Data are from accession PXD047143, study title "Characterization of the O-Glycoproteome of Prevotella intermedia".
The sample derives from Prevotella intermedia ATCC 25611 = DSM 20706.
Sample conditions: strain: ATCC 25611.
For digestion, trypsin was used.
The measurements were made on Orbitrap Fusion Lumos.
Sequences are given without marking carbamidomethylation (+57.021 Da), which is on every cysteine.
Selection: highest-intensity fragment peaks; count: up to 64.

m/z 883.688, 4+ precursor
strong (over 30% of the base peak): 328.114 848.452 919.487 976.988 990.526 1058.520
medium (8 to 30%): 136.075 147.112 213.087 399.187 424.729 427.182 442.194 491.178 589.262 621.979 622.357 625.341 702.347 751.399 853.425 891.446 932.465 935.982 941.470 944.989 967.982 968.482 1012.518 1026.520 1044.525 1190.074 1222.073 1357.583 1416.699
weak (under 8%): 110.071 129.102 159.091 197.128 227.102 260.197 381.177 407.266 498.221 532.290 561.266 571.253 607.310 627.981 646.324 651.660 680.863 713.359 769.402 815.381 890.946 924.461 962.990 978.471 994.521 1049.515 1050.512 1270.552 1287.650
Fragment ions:
* 147.112 = y1+
* 260.197 = y2+
* 407.266 = y3+
* 622.357 = y5+
* 751.399 = y6+
* 848.452 = y7+
* 424.729 = y7++
* 919.487 = y8+
* 990.526 = y9+
* 1416.699 = y13+
* 625.341 = b5+
* 1287.650 = b11+
* 769.402 = b13++
* 890.946 = b15++
* 941.470 = b16++
* 627.981 = b16+++
* 976.988 = b17++
* 651.660 = b17+++
* 1058.520 = b18++
* 1222.073 = b21++
* 129.102 = y1-H2O+
* 932.465 = b16-H2O++
* 967.982 = b17-H2O++
* 968.482 = b17-NH3++
* 1049.515 = b18-H2O++
* 213.087 = int. PD
* 227.102 = int. PE
* 328.114 = int. PDD
* 427.182 = int. PDDV
* 442.194 = int. PESQ
* 491.178 = int. YPDD
* 498.221 = int. PDDVA
* 589.262 = int. PESQF
* 702.347 = int. PESQFI
* 110.071 = immonium H
* 136.075 = immonium Y
* 891.446 = b15++ isotope
Best candidate: KRQPDM[Oxidation]VM[Oxidation]VAVHLNETAYPDDVAAPESQFIK
Probability correct: 99%
Chemical formula: C154H243N41O50S2
Matched intensity: 73%
Observed mass: 3530.723 Da
Another precursor seems to contribute: FRPNEGNYYESPVATASAYPLM[Oxidation]R (3+), giving y4+ 532.290, b7+ 815.381, y7+ 853.425, y8+ 924.461, b10+ 1270.552, b11+ 1357.583